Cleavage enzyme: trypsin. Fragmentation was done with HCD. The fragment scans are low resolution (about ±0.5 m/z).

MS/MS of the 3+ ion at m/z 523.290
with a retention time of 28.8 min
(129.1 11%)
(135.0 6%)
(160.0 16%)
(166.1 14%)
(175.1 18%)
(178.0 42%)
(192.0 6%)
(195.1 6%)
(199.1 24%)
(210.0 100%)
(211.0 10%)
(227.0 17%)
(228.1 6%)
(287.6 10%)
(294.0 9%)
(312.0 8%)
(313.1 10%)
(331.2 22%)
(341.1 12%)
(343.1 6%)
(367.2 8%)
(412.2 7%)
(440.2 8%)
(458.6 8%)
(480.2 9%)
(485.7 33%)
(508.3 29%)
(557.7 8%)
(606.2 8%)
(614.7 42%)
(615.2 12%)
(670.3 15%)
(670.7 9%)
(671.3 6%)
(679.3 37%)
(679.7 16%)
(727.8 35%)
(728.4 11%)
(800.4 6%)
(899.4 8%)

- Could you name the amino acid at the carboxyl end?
  Arginine [R].

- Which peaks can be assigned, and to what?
  y1 +R 175.1
y2 +R 331.2
y2²⁺ 166.1
y4²⁺ +QD 287.6
y7²⁺ +VKD 458.6
y8²⁺ +V 508.3
y9²⁺ +V 557.7
y10²⁺ +N 614.7
y11²⁺ +E 679.3
y12²⁺ +P 727.8
y12³⁺ 485.7
b8²⁺ 440.2
y2-H2O 313.1
y6-NH3 800.4
y7-NH3 899.4
y11-H2O²⁺ 670.3
b7-H2O²⁺ 367.2

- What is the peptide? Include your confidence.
  #1 LPENVVVKDQDRR (almost certain, 99%)

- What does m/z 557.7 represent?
  The annotation at m/z 557.7 is y9²⁺, which stands for the last 9 residues (VVVKDQDRR), charge 2+.

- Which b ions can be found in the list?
  b8.